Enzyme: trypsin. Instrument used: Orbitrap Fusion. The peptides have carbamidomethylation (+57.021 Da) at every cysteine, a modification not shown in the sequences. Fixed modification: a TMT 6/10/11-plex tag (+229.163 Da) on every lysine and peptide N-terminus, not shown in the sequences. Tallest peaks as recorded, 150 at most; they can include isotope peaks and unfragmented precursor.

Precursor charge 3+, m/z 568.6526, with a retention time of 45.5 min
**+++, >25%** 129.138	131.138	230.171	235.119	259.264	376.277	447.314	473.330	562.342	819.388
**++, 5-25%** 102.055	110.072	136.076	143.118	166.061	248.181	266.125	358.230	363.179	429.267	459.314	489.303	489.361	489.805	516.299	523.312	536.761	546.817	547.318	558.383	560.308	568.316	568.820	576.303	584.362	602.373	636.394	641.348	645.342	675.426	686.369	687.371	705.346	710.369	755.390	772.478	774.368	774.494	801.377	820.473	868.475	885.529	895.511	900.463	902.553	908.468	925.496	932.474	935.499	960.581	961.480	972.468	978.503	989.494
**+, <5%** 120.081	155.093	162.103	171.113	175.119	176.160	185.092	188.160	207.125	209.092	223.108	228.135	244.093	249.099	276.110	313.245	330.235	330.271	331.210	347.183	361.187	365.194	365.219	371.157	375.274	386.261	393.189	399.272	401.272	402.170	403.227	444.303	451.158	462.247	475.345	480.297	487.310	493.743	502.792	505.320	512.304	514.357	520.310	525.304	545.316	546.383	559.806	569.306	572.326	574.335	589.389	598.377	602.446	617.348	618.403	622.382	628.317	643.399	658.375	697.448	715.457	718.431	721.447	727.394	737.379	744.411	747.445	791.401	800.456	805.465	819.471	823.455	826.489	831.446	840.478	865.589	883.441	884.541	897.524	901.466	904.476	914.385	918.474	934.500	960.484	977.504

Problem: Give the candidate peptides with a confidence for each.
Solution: QAM[Oxidation]ENLGIEPK
Confidence: very high

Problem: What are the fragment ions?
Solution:
102.055  immonium E
129.138  tag reporter
131.138  tag reporter
230.171  whole tag
330.235  a1
358.230  b1
376.277  y1
401.272  a2
429.267  b2
473.330  y2
512.304  b3-CH4SO
547.318  parent-CH4SO 3+
576.303  b3
584.362  y3-H2O
602.373  y3
641.348  b4-CH4SO
697.448  y4-H2O
705.346  b4
715.457  y4
755.390  b5-CH4SO
772.478  y5
801.377  b5-H2O
819.388  b5
868.475  b6-CH4SO
904.476  a6
925.496  b7-CH4SO
932.474  b6
972.468  b7-NH3
989.494  b7

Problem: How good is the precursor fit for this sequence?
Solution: Calculated m/z: 568.6516; error: +1.8 ppm.

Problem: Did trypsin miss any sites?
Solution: There are none.

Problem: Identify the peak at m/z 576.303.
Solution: m/z 576.303 corresponds to b3, i.e. the first 3 residues (QAM), charge 1+.